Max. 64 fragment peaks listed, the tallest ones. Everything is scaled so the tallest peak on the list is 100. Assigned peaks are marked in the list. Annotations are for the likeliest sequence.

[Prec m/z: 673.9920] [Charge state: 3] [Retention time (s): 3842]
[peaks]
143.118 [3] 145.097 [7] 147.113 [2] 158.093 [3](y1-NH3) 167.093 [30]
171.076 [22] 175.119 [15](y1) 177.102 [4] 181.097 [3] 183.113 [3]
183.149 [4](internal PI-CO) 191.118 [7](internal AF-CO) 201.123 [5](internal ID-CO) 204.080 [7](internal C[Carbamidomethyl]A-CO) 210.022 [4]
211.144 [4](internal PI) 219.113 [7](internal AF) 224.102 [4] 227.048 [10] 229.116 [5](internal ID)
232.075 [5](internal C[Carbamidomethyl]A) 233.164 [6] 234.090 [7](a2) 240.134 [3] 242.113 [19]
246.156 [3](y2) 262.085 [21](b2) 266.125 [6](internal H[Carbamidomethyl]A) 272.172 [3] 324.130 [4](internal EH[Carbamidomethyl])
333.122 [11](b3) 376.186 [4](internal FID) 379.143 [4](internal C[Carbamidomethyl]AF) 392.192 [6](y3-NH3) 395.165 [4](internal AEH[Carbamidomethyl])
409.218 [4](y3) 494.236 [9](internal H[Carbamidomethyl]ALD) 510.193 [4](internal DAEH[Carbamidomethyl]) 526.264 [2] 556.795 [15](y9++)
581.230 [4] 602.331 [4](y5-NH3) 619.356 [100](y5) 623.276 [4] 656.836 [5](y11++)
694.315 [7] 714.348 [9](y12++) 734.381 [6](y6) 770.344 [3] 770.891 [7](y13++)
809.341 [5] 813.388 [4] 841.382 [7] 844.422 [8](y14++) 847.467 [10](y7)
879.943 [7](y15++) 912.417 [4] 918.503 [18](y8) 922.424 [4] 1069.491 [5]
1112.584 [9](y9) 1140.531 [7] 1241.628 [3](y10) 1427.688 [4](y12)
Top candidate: TC[Carbamidomethyl]AFIDAEH[Carbamidomethyl]ALDPIYAR, 90%
Mods: carbamidomethylation on C2 and carbamidomethylation on H9
Molecular formula: C89H134N24O28S
Precursor mass error: +1.1 ppm
Matched intensity: 67%
Backbone bonds with an ion: 14 of 16
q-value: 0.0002
Protein match: Protein RecA (recA, P0A7G8)
Protein positions: 90-106
Organism: Escherichia coli
Observed mass: 2018.954 Da
Order not fixed by the main ion series: T1-C2, P13-I14

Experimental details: The sample was sourced from Escherichia coli. The peptides come from proteins digested with trypsin. Acquisition: HCD on Q Exactive.